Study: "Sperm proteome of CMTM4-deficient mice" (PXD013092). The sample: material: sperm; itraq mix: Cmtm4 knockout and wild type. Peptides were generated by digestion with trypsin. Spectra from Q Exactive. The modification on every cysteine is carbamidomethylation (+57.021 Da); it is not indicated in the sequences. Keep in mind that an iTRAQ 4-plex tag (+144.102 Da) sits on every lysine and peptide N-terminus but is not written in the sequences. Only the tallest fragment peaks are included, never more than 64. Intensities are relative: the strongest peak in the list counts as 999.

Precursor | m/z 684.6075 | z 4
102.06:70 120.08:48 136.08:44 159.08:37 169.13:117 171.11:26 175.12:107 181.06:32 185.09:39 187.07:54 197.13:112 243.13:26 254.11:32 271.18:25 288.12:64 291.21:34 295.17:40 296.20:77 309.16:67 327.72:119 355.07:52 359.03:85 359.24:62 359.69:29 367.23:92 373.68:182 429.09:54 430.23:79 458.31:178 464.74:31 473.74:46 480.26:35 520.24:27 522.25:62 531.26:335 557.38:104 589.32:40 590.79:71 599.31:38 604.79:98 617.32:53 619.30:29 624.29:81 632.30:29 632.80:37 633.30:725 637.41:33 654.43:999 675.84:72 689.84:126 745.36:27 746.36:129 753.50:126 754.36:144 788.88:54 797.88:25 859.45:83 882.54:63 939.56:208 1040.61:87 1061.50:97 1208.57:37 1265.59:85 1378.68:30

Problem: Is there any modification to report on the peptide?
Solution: No, nothing to report.

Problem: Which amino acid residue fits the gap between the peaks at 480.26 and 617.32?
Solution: gap=137.06; residue=histidine (H); residue mass=137.06

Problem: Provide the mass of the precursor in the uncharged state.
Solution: The value is 2734.401 Da, the product of (m/z − 1.00728) and 4.

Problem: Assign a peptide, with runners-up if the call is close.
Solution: TFSHELSDFGLESTTGEVPVVAIR (confidence 0.99)

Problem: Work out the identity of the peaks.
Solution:
y1 175.12
y3 359.24
y4 458.31
y5 557.38
y6 654.43
y6^2+ 327.72
y7 753.50
y8 882.54
y9 939.56
y10 1040.61
b3 480.26
b4 617.32
b4^2+ 309.16
b5 746.36
b5^2+ 373.68
b6 859.45
b6^2+ 430.23
b7^2+ 473.74
b8 1061.50
b8^2+ 531.26
b9 1208.57
b9^2+ 604.79
b10 1265.59
b10^2+ 633.30
b11 1378.68
b11^2+ 689.84
b12^2+ 754.36
b13^2+ 797.88
y2-NH3 271.18
y6-NH3 637.41
b4-H2O 599.31
b7-H2O^2+ 464.74
b8-H2O^2+ 522.25
b10-H2O^2+ 624.29
b12-H2O^2+ 745.36
b13-H2O^2+ 788.88
a4 589.32
internal TG 159.08
internal VP-CO 169.13
internal GL 171.11
internal GE 187.07
internal VP 197.13
internal EL 243.13
internal TGE 288.12
internal VPV 296.20
internal PVVA 367.23
immonium E 102.06
immonium F 120.08

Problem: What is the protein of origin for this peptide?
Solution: Protein disulfide-isomerase A3 (Pdia3, P27773), residues 306 to 329.